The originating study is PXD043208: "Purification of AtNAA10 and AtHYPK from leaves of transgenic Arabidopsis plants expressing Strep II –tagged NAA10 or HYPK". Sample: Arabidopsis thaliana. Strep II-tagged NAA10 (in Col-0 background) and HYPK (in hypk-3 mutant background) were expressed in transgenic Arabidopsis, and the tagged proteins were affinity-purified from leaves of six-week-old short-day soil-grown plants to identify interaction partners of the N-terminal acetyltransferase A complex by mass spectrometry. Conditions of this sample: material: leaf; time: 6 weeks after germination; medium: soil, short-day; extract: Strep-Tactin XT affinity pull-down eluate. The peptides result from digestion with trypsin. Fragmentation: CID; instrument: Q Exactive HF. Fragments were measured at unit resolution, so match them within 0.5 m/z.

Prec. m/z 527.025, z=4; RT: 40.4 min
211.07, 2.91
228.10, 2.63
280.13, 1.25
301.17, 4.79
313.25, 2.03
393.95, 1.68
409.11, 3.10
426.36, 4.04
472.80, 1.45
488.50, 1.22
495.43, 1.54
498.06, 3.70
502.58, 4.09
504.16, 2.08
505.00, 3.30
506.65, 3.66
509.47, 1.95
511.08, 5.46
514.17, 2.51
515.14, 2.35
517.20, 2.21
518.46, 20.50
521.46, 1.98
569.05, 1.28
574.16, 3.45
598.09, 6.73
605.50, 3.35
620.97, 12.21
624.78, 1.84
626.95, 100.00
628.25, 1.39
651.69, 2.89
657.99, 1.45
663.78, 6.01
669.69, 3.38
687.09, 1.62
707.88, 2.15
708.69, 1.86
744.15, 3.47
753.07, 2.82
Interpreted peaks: y13++ 707.88, y18+++ 626.95, b2 +VQ 228.10, b15++ 753.07, y18-H2O+++ 620.97, b2-NH3 211.07
Top candidate: VQSAM(ox)ASIAASREADLNAKR
Estimated probability: 90%
Next best: none
Mods: oxidation on M5; Elemental formula: C85H149N29O31S; Explained intensity: 52%; Cleavages seen: 3 of 19; Observed mass: 2104.071 Da; Residues whose order the peaks leave open: V1-Q2, S3-S7, I8-D15, L16-R20